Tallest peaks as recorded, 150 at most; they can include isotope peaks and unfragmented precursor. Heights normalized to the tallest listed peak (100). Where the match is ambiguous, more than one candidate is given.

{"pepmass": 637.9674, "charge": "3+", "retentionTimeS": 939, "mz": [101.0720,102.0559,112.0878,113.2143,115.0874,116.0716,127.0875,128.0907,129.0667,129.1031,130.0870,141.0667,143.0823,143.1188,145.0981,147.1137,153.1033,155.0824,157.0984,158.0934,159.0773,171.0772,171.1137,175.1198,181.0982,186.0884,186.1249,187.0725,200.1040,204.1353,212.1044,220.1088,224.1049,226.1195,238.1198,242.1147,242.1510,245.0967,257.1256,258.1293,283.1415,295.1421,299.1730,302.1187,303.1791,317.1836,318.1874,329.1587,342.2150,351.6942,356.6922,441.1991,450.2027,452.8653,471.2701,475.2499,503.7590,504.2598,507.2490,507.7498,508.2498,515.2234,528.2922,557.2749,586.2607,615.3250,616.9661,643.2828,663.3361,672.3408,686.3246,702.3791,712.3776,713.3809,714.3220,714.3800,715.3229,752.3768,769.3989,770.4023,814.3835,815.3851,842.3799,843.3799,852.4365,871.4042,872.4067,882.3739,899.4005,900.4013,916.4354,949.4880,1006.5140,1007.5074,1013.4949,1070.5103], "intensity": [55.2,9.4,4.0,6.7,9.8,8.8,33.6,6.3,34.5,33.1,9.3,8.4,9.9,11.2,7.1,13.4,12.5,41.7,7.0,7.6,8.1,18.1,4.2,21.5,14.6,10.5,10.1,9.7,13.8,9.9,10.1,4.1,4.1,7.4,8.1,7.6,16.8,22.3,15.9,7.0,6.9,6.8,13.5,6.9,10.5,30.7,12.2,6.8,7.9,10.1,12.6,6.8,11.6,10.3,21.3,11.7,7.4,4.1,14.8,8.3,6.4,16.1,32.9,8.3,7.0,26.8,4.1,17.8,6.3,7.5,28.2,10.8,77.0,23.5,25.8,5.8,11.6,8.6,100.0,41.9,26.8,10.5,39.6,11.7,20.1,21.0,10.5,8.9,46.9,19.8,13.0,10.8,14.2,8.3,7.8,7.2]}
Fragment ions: 175.1198 [y1], 303.1791 [y3], 471.2701 [y5], 528.2922 [y6], 615.3250 [y7], 712.3776 [y8], 356.6922 [y8++], 769.3989 [y9], 916.4354 [y10], 1013.4949 [y11], 507.2490 [y11++], 1070.5103 [y12], 329.1587 [b3], 515.2234 [b5], 586.2607 [b6], 643.2828 [b7], 714.3220 [b8], 842.3799 [b9], 899.4005 [b10], 450.2027 [b10++], 158.0934 [y1-NH3], 752.3768 [y9-NH3], 852.4365 [y10-CH4SO], 949.4880 [y11-CH4SO], 475.2499 [y11-CH4SO++], 1006.5140 [y12-CH4SO], 882.3739 [b10-NH3], 441.1991 [b10-H2O++], 686.3246 [a8], 814.3835 [a9], 871.4042 [a10], 127.0875 [GP-CO internal], 129.0667 [AG internal], 155.0824 [GP internal], 159.0773 [GE-CO internal], 186.0884 [QG internal], 187.0725 [GE internal], 200.1040 [AQ internal], 224.1049 [GPS-H2O internal], 226.1195 [GPA internal], 242.1147 [GPS internal], 245.0967 [PM[+15.9949] internal], 257.1256 [GAQ internal], 283.1415 [QGP internal], 302.1187 [GPM[+15.9949] internal], 101.0720 [imm(Q)], 102.0559 [imm(E)], 112.0878 [imm(R-NH3)], 128.0907 [GP-CO internal iso1], 507.7498 [y11++ iso1], 508.2498 [y11++ iso2], 713.3809 [y8 iso1], 714.3800 [y8 iso2], 715.3229 [b8 iso1], 770.4023 [y9 iso1], 815.3851 [a9 iso1], 843.3799 [b9 iso1], 872.4067 [a10 iso1], 900.4013 [b10 iso1]
Peptide candidates:
#1 GDRGEAGAQGPM[+15.9949]GPSGPAGAR: 85%
#2 GDRGEAGAQGP[+15.9949]MGPSGPAGAR: 15%
The doubt is over which residue is modified.
Mods: oxidation on M12 | Formula: C75H122N28O29S | Intensity explained: 74% | Specificity: one end was not made by the enzyme

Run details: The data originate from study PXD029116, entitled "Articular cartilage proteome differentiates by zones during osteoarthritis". Sample: Homo sapiens. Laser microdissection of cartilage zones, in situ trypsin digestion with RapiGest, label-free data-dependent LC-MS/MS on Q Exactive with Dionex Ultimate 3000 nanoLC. Sample details: material: articular cartilage; extract: superficial zone. The digest was prepared with trypsin. The peptides were measured on Q Exactive.